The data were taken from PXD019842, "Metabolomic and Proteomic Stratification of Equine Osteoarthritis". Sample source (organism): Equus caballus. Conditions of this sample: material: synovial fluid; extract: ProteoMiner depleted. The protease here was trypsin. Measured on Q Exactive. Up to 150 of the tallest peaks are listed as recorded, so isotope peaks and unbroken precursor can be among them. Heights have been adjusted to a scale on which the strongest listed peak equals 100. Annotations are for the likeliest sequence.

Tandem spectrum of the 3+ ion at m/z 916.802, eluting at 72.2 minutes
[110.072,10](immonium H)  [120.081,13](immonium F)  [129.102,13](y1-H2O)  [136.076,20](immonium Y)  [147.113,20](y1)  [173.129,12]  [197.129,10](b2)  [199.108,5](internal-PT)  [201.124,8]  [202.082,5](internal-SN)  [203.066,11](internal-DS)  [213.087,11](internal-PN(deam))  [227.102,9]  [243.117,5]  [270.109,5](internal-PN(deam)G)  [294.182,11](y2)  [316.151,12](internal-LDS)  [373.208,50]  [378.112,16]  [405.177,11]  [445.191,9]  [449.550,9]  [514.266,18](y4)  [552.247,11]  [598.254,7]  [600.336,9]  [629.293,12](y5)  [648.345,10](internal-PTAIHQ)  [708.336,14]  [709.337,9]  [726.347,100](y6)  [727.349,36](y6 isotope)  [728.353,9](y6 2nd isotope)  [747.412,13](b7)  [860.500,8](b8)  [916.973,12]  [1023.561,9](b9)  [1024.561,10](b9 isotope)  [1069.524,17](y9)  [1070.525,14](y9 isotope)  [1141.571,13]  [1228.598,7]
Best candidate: VPTAIHQLYLDSNNIETIPN(deam)GYFK, 0.90
Intensity explained: 65%; Bond coverage: 10 of 23; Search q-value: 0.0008; Organism: Equus caballus; Order not fixed by the main ion series: V1-P2, T3-Q7, L10-I15, E16-I18, G21-Y22